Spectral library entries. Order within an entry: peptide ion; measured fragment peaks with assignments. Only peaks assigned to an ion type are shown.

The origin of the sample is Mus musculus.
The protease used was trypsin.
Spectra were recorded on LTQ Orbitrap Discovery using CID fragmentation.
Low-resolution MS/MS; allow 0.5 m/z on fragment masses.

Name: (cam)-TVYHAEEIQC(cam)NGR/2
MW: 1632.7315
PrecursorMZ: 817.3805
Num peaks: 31
258.08 7 b(2)
420.97 3 b(3)
506.30 9 y(4)
558.06 22 b(4)
607.45 35 y(10)^2
616.11 5 y(5)-H2O
617.27 7 y(5)-NH3
629.11 17 b(5)
634.45 49 y(5)
689.08 100 y(11)^2
738.28 3 y(12)^2
747.25 28 y(6)
758.14 14 b(6)
759.11 4 b(6) M+1
876.42 32 y(7)
877.36 11 y(7) M+1
887.11 30 b(7)
888.17 5 b(7) M+1
982.37 8 b(8)-H2O
1000.15 19 b(8)
1005.34 47 y(8)
1006.30 12 y(8) M+1
1059.21 6 y(9)-NH3
1076.49 85 y(9)
1077.41 25 y(9) M+1
1128.33 7 b(9)
1213.41 45 y(10)
1214.59 13 y(10) M+1
1376.50 47 y(11)
1377.56 17 y(11) M+1
1459.44 3 b(12)
Probability correct: 85%